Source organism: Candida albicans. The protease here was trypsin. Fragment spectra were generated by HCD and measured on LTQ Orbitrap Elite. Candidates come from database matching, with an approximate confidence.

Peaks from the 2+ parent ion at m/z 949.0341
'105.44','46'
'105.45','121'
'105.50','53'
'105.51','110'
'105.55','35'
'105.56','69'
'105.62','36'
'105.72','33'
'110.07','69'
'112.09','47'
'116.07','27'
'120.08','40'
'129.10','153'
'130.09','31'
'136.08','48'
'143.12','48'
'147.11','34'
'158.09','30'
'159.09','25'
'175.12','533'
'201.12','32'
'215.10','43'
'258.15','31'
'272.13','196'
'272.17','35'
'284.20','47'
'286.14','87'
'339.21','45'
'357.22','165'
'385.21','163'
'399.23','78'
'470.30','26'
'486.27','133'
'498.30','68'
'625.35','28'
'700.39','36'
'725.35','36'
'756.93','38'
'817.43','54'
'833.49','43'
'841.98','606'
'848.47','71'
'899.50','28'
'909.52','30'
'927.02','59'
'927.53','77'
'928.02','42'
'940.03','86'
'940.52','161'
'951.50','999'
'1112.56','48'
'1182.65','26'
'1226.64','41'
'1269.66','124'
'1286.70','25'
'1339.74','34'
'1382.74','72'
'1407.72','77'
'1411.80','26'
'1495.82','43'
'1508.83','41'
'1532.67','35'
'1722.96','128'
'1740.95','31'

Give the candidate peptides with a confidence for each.
VDGIIISNTTIQRPVDR (very strong)

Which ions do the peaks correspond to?
Imm-R-NH3 112.09, y(1)-NH3 158.09, y(1) 175.12, internal-IS 201.12, b(2) 215.10, b(3) 272.13, internal-GII 284.20, internal-DGI 286.14, a(4) 357.22, b(4) 385.21, internal-DGII 399.23, a(5) 470.30, y(4) 486.27, b(5) 498.30, y(5)-NH3 625.35, y(12)++ 700.39, y(13)++ 756.93, y(15)++ 841.98, y(16)++ 899.50, precursor-H2O++ 940.03, precursor-NH3++ 940.52, y(11)-NH3 1269.66, y(11) 1286.70, y(12)-NH3 1382.74, b(13) 1411.80, y(13)-NH3 1495.82, b(14) 1508.83, b(16) 1722.96